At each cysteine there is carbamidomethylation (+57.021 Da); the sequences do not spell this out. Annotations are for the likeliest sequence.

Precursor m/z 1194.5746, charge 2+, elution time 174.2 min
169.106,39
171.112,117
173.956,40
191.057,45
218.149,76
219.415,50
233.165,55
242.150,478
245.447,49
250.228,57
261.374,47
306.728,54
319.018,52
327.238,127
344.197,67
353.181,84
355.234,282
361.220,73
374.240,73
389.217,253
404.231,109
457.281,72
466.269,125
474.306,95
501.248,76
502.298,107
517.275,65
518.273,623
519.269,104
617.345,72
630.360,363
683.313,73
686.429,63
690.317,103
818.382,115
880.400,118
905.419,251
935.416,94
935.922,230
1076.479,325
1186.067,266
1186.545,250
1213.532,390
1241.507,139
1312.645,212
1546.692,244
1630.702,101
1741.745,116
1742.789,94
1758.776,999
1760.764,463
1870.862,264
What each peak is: y17 (1758.776) | y4 (518.273) | b3 (242.150) | y12 (1213.532) | b6 (630.360) | y11 (1076.479) | b4 (355.234) | precursor-NH3(2+) (1186.067) | b19 (1870.862) | LFQ internal (389.217) | y9 (905.419) | y15 (1546.692) | b19(2+) (935.922) | b12 (1312.645) | a4 (327.238) | b2 (171.112) | y17-NH3 (1741.745) | y8 (818.382) | y3 (404.231) | b5 (502.298) | y6 (690.317) | a5 (474.306) | y18-NH3(2+) (935.416) | y4-NH3 (501.248) | y2 (218.149) | PDSFVH internal (683.313)
Top hit: LGALFQPDSFVHGNSGAGN(deam)NWAK, confident
Intensity explained: 72% | Cleavages seen: 14 of 22 | Protein's organism: Homo sapiens | Order not shown by the fragments: L1-G2, P7-D8, S9-V11, G13-N14, G16-A17, G18-N19, A22-K23

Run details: The specimen is from Homo sapiens. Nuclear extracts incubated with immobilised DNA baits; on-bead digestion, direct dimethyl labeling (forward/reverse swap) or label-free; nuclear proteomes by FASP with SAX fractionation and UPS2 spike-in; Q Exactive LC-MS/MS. Sample details: material: peripheral blood mononuclear cell nuclear extract; treatment: none (nuclear proteome); extract: nuclear extract, FASP digest; method: label-free, SAX fractionation; fraction: SAX pH 5. The digesting enzyme was trypsin. The experiment used HCD for fragmentation.